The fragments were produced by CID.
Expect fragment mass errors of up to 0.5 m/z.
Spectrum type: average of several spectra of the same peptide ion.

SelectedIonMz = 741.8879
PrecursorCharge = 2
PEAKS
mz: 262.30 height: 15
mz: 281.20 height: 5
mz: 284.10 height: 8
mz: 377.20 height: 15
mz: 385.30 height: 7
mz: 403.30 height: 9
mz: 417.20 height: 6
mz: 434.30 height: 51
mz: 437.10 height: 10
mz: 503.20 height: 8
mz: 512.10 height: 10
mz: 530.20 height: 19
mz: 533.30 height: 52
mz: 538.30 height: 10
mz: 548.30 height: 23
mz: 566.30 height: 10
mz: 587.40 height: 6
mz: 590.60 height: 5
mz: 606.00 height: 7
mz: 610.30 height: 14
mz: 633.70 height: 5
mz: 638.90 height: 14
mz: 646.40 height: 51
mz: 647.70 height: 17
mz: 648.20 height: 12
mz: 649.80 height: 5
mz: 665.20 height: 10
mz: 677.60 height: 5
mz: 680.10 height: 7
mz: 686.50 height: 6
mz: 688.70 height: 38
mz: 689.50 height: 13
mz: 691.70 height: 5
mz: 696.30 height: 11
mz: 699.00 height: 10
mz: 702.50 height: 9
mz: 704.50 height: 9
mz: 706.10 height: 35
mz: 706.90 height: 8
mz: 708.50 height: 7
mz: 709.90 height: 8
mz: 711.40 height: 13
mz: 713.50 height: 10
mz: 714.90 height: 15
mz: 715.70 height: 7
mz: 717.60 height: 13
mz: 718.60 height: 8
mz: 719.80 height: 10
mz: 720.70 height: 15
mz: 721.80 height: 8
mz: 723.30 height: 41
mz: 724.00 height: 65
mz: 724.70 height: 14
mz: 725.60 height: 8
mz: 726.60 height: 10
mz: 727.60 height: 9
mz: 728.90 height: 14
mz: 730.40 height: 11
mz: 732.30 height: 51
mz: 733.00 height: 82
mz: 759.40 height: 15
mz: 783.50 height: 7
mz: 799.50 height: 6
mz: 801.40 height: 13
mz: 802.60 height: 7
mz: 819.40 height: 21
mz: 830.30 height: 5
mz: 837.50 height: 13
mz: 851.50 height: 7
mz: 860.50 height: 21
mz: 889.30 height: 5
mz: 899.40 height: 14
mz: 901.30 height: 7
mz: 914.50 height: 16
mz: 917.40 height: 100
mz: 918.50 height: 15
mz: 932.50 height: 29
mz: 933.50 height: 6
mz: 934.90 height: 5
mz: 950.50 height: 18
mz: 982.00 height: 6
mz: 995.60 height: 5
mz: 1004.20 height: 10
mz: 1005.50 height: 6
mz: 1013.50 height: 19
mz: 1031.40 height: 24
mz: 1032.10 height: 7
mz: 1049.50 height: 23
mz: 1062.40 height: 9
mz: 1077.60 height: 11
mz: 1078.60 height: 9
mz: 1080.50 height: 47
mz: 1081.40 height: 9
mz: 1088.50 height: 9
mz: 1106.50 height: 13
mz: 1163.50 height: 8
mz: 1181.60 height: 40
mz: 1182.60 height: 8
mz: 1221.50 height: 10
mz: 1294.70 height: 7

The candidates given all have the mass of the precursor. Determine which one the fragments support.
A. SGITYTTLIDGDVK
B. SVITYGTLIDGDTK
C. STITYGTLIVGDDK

Option C. Ion matches (b and y): 7 for A, 1 for B and 20 for C.

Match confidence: 99%
Labelled peaks: y2 at 262.30, b3-H2O at 284.10, y3 at 377.20, b4-H2O at 385.30, b4 at 403.30, y4-NH3 at 417.20, y4 at 434.30, y5 at 533.30, a5 at 538.30, b5-H2O at 548.30, b5 at 566.30, y6 at 646.40, p-H2O 2+ at 733.00, y7 at 759.40, b8-H2O at 819.40, b8 at 837.50, y8 at 860.50, y9 at 917.40, y9 isotope at 918.50, b9-H2O at 932.50, b9-H2O isotope at 933.50, b9 at 950.50, b10 at 1049.50, y10 at 1080.50, y10 isotope at 1081.40, b11-H2O at 1088.50, b11 at 1106.50, y11-H2O at 1163.50, y11 at 1181.60, y11 isotope at 1182.60, b12 at 1221.50, y12 at 1294.70